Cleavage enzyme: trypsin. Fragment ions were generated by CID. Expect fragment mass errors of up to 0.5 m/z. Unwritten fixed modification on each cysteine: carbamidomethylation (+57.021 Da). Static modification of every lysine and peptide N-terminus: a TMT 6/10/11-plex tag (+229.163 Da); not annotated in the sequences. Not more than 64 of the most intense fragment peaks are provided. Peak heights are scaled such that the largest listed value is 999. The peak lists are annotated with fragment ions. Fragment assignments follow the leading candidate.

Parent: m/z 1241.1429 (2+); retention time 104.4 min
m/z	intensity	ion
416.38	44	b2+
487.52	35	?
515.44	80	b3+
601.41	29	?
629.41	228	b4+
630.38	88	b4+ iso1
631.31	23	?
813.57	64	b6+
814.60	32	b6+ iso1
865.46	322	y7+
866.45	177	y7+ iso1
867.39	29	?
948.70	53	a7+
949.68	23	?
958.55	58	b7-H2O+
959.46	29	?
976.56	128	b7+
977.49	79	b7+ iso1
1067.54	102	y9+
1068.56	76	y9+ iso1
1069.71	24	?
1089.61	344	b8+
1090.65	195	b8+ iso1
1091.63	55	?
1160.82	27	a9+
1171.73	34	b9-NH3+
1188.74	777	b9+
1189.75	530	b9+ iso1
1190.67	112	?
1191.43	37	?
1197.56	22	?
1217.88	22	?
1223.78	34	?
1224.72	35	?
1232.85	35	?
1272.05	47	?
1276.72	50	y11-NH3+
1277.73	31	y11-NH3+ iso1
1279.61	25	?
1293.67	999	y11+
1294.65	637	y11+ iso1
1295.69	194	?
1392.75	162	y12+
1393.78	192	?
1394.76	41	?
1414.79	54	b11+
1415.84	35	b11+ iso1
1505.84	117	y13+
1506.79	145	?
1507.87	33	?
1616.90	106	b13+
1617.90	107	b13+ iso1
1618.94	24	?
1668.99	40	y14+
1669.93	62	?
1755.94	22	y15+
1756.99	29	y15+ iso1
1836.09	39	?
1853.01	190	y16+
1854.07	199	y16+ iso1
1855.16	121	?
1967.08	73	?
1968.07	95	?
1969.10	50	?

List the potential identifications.
- VSVNPSYLVPESDYTNNVVR (very strong, 99%)

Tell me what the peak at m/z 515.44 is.
The identity of the m/z 515.44 peak is b3+: the first 3 residues (VSV), charge 1+.

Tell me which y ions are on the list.
y7, y9, y11, y12, y13, y14, y15 and y16.